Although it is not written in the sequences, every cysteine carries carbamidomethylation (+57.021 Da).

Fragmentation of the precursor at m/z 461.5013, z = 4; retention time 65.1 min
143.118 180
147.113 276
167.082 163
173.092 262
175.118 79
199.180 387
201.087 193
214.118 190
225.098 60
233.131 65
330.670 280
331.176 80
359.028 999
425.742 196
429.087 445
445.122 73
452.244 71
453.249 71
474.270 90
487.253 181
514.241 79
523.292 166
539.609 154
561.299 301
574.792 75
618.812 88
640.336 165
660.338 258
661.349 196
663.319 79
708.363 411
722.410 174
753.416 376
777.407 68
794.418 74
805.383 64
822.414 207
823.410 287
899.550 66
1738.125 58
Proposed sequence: IIASHGVQTIYHAAAYK
P(correct): 0.90
Modifications: none; Precursor error: -1.5 ppm; Share of listed intensity explained: 28%; Bond coverage: 7 of 16; Measured neutral mass: 1841.976 Da; Stretches of unproven order: A3-H5, G6-I10, A14-Y16
Explained peaks:
y1: 147.113
a2: 199.180
y6++: 330.670
y4: 452.244
y5: 523.292
y15+++: 539.609
y10-NH3++: 574.792
y6: 660.338
y12++: 661.349
y7: 823.410
Probable co-eluting peptide: VNFSEVAR (2+), giving y1 175.118, b2 214.118, y4 474.270, y5 561.299, y6 708.363, y7 822.414

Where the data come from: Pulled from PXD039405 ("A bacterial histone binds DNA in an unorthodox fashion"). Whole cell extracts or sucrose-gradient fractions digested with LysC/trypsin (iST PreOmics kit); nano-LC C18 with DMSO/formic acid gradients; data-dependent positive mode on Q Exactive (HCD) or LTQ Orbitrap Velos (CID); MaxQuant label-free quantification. The sample: organism: Bdellovibrio bacteriovorus; material: cells; extract: whole cell extract; method: Q Exactive, HCD, 120 min gradient. The protease here was trypsin. Frag. method: HCD.